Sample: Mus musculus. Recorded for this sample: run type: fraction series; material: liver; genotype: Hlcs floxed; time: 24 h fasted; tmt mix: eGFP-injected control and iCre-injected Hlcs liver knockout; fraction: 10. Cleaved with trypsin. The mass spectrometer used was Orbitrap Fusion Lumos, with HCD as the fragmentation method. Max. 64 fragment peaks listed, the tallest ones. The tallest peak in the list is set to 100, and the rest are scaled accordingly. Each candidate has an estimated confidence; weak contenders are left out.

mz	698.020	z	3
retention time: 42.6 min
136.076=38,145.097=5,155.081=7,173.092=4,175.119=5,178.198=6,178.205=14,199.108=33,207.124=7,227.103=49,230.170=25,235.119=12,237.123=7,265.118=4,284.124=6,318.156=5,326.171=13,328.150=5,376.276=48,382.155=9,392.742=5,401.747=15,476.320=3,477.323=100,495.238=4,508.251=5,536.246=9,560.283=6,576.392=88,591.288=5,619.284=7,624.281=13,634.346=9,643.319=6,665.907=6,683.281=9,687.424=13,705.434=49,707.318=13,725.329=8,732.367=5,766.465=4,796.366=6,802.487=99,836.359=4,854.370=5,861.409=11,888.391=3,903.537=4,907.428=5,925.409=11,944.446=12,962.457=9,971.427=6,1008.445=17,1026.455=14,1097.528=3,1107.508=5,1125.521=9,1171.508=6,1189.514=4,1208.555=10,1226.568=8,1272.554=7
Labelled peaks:
| m/z | ion |
|---|---|
| 136.076 | Y immonium |
| 145.097 | a2 |
| 155.081 | b2-H2O |
| 173.092 | b2 |
| 199.108 | internal-TP |
| 207.124 | internal-PH-CO |
| 227.103 | internal-EP |
| 230.170 | intact tag |
| 235.119 | internal-PH |
| 237.123 | internal-TY-CO |
| 265.118 | internal-TY |
| 284.124 | b3-H2O |
| 326.171 | internal-PEV |
| 328.150 | internal-TEP |
| 376.276 | y1 |
| 382.155 | internal-PHM(+15.99) |
| 392.742 | y5-H2O++ |
| 401.747 | y5++ |
| 477.323 | y2 |
| 495.238 | internal-PHM(+15.99)L |
| 508.251 | a5 |
| 536.246 | b5 |
| 576.392 | y3 |
| 619.284 | b6-CH4SO |
| 624.281 | internal-PHM(+15.99)LE |
| 683.281 | b6 |
| 687.424 | y4-H2O |
| 705.434 | y4 |
| 725.329 | internal-PHM(+15.99)LET |
| 732.367 | b7-CH4SO |
| 796.366 | b7 |
| 802.487 | y5 |
| 861.409 | b8-CH4SO |
| 903.537 | y6 |
| 925.409 | b8 |
| 962.457 | b9-CH4SO |
| 1008.445 | b9-H2O |
| 1026.455 | b9 |
| 1125.521 | b10-CH4SO |
| 1171.508 | b10-H2O |
| 1189.514 | b10 |
| 1226.568 | b11-CH4SO |
| 1272.554 | b11-H2O |
What it could be:
1. ATEPHM(+15.99)LETYTPEVTK(+229.16) - 99%
Modified residues: oxidation on M6 and a TMT 6/10/11-plex tag on K16 | Molecular formula: C89[13C]4H147N20[15N]O31S | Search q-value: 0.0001 | Organism: Mus musculus | Neutral mass: 2091.038 Da